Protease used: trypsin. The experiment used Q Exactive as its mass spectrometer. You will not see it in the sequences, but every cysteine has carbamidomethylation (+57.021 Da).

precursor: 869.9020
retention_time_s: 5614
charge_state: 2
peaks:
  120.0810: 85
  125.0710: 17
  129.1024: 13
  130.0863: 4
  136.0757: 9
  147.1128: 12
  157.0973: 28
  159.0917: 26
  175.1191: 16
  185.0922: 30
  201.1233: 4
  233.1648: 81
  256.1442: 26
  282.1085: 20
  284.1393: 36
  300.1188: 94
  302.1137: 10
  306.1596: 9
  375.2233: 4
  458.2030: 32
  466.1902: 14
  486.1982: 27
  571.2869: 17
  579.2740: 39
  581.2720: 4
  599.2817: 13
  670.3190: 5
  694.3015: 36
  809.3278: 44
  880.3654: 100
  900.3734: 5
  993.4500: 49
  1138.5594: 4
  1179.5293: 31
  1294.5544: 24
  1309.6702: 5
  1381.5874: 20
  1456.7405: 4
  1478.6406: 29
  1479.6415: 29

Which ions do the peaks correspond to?
- y_7, 880.37
- internal-PSD, 300.12
- imm. F, 120.08
- a_2, 233.16
- y_8, 993.45
- y_6, 809.33
- y_4, 579.27
- y_5, 694.30
- y_9, 1179.53
- internal-PS, 185.09
- y_12, 1478.64
- y_12 iso1, 1479.64
- internal-PS-CO, 157.10
- internal-PSDW, 486.20
- imm. W, 159.09
- y_10, 1294.55
- internal-PSD-H2O, 282.11
- y_11, 1381.59
- y_1, 175.12
- y_3, 466.19
- internal-PSDWL, 599.28
- internal-DW, 302.11
- y_2, 306.16
- internal-PSDWLA, 670.32

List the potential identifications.
1. FIPSDWLADDICMR, almost certain, 99%

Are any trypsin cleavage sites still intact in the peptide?
Count: 0.

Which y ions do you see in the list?
y1, y2, y3, y4, y5, y6, y7, y8, y9, y10, y11 and y12.